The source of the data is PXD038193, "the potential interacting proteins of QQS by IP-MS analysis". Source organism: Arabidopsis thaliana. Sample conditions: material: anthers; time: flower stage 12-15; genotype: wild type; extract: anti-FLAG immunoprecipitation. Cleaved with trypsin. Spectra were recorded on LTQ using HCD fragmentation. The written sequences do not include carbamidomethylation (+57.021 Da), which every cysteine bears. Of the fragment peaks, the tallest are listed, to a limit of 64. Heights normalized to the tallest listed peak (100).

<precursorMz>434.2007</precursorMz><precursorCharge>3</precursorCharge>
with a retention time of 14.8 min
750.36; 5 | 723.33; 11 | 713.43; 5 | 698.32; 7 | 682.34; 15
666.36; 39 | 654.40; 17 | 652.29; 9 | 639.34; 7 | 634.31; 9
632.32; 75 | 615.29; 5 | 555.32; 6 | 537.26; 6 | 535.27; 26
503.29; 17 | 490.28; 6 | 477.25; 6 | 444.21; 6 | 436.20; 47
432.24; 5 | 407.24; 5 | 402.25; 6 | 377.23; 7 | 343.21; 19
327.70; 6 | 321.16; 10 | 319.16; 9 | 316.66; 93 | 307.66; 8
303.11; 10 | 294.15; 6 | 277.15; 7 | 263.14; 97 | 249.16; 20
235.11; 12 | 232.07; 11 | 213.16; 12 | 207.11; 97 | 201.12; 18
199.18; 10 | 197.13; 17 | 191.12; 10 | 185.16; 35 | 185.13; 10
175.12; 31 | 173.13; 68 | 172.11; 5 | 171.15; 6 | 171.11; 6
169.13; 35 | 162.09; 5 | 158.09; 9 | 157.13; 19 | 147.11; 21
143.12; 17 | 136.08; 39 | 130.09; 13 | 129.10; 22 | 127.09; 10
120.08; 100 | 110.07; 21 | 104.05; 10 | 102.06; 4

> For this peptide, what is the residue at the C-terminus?
R, that is, arginine.

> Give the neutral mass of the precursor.
1299.580 Da; that is (m/z − 1.00728) times 3.

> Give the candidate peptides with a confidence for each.
* FEHHEMFPAR (99%)

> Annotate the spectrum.
E immonium = 102.06 | M immonium = 104.05 | H immonium = 110.07 | F immonium = 120.08 | y1-NH3 = 158.09 | y3++ = 172.11 | y1 = 175.12 | y3 = 343.21 | y7++ = 444.21 | y4 = 490.28 | y6 = 750.36

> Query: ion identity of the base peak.
The peak at m/z 120.08 comes from F immonium, that is, the immonium ion of phenylalanine.

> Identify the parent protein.
Diaminopimelate epimerase, chloroplastic (DAPF, Q9LFG2), residues 267 to 276; it is shared, with other genes numbering 3.

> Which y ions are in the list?
y1, y3, y4, y6 and y7.

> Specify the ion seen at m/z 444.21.
m/z 444.21 corresponds to y7++, i.e. the last 7 residues (HEMFPAR), charge 2+.